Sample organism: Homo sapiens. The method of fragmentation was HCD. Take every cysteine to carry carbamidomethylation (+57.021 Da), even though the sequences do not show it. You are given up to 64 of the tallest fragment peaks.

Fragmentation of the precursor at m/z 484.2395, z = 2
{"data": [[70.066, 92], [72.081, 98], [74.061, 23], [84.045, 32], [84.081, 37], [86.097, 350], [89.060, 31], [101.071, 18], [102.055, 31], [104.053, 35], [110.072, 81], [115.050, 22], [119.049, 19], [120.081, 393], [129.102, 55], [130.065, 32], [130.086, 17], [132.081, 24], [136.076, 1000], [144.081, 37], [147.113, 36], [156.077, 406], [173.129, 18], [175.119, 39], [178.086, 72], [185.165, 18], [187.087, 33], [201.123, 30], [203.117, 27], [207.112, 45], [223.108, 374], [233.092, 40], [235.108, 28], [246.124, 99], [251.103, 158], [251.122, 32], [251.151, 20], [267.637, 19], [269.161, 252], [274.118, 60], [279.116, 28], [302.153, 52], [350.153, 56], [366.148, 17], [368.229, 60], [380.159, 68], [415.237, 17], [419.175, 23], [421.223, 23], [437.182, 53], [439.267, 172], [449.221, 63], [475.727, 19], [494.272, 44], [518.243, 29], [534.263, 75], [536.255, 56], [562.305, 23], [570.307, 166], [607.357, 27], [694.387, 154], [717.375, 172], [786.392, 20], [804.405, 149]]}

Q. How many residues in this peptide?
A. 8 residues in total.

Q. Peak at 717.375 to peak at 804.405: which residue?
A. The separation is 87.030, consistent with serine (S) at residue mass 87.032.

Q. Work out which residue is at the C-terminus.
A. Histidine (H)

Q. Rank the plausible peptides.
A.
1. YSFMAVIH (prob. 0.99)

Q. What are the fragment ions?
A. 136.08 imm. Y; 156.08 y1+; 120.08 imm. F; 223.11 a2+; 86.10 imm. L/I; 269.16 y2+; 439.27 y4+; 717.38 y6+; 570.31 y5+; 251.10 b2+; 804.41 y7+; 72.08 imm. V; 110.07 imm. H; 380.16 b3-H2O+; 449.22 int. FMAV; 368.23 y3+; 350.15 int. FMA; 437.18 int. SFMA; 302.15 int. MAV; 207.11 int. SF-CO; 233.09 b2-H2O+; 104.05 imm. M; 251.12 int. FM-CO; 279.12 int. FM; 235.11 int. SF; 786.39 y7-H2O+; 251.15 y2-H2O+; 475.73 p-NH3++; 415.24 int. MAVI; 366.15 int. SFM